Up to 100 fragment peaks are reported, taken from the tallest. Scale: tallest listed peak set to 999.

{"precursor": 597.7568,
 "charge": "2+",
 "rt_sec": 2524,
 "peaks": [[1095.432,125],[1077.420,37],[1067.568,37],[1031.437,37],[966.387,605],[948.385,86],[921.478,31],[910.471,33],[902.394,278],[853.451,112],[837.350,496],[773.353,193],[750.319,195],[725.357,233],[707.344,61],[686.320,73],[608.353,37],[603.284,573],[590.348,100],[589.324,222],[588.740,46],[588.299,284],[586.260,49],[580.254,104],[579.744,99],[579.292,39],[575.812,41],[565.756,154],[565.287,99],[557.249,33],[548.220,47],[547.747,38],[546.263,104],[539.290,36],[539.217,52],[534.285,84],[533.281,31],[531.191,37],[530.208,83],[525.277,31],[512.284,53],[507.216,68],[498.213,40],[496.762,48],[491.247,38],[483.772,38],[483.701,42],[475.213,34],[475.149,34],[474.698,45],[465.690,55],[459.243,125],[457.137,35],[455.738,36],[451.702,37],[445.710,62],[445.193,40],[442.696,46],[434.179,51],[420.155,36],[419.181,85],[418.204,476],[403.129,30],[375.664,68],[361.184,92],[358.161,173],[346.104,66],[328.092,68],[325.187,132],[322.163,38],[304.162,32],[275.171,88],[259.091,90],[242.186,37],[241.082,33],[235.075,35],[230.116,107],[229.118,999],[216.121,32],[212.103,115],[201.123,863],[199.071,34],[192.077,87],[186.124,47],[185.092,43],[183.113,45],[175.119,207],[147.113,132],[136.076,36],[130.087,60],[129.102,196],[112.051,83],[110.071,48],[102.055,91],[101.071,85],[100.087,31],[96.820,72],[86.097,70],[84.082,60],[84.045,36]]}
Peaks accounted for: {"y1": 175.119, "y2": 304.162, "y3": 361.184, "y4": 418.204, "y5": 546.263, "y6": 603.284, "y7": 750.319, "y7 2+": 375.664, "y8": 837.350, "y8 2+": 419.181, "y9": 966.387, "y9 2+": 483.701, "y10": 1095.432, "y10 2+": 548.220, "b2": 229.118, "b3": 358.161, "b4": 445.193, "y6-NH3": 586.260, "y7-CH4SO": 686.320, "y8-CH4SO": 773.353, "y9-CH4SO": 902.394, "y9-H2O": 948.385, "y9-CH4SO 2+": 451.702, "y9-H2O 2+": 474.698, "y10-CH4SO": 1031.437, "y10-H2O": 1077.420, "y10-H2O 2+": 539.217, "a2": 201.123, "precursor-CH4SO 2+": 565.756, "int. SM[Oxidation]": 235.075, "int. EE-H2O": 241.082, "int. EE": 259.091, "int. SM[Oxidation]GQ": 420.155, "Imm-E-H2O": 84.045, "Imm-Q": 101.071, "Imm-E": 102.055}
Proposed peptide: VEESM[Oxidation]GQGGER (very strong, 99%)
Formula: C45H75N15O21S; Error: +0.7 ppm; Share of listed intensity explained: 60%; Measured neutral mass: 1193.499 Da; Residues the ladder does not order: none

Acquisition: Sample details: organism: Synechococcus; treatment: cyanophage infection. Protein cleavage by trypsin. Acquisition details: instrument Q Exactive, fragmentation HCD.